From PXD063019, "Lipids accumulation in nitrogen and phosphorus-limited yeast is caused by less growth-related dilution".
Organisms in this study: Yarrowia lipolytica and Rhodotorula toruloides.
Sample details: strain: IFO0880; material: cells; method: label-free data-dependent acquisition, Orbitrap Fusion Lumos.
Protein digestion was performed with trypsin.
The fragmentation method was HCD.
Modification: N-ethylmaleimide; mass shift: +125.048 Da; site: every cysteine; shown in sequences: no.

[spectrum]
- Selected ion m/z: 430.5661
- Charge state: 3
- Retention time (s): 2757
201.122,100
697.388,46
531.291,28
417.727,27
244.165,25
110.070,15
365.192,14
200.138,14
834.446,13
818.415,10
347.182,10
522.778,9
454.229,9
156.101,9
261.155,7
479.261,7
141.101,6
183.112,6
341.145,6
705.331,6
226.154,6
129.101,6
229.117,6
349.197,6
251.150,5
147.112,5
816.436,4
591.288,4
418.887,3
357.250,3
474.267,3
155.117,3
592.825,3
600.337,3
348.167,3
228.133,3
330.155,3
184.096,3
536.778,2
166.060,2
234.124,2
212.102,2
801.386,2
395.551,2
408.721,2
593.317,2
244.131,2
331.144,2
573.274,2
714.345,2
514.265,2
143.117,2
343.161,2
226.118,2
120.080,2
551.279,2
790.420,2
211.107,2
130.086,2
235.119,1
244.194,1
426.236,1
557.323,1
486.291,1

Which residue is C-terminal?
Lysine (K)

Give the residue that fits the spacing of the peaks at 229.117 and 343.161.
The gap is 114.044, which matches asparagine (N), residue mass 114.043.

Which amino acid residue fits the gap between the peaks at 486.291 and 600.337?
The match is asparagine (N): gap 114.046, residue mass 114.043.

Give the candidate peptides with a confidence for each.
DINIHPNELPK
Confidence in the match: confident, 99%

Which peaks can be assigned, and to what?
147.112 = y1 +K, 244.165 = y2 +P, 357.250 = y3 +L, 486.291 = y4 +E, 600.337 = y5 +N, 697.388 = y6 +P, 349.197 = y6²⁺, 834.446 = y7 +H, 417.727 = y7²⁺, 474.267 = y8²⁺ +I, 531.291 = y9²⁺ +N, 229.117 = b2 +DI, 343.161 = b3 +N, 129.101 = y1-H2O, 130.086 = y1-NH3, 226.154 = y2-H2O, 816.436 = y7-H2O, 408.721 = y7-H2O²⁺, 522.778 = y9-NH3²⁺, 211.107 = b2-H2O, 201.122 = a2, 200.138 = int(IN-CO), 212.102 = int(PN), 228.133 = int(IN), 235.119 = int(HP), 251.150 = int(IH), 341.145 = int(PNE), 365.192 = int(NIH), 454.229 = int(PNEL), 551.279 = int(PNELP), 110.070 = imm. H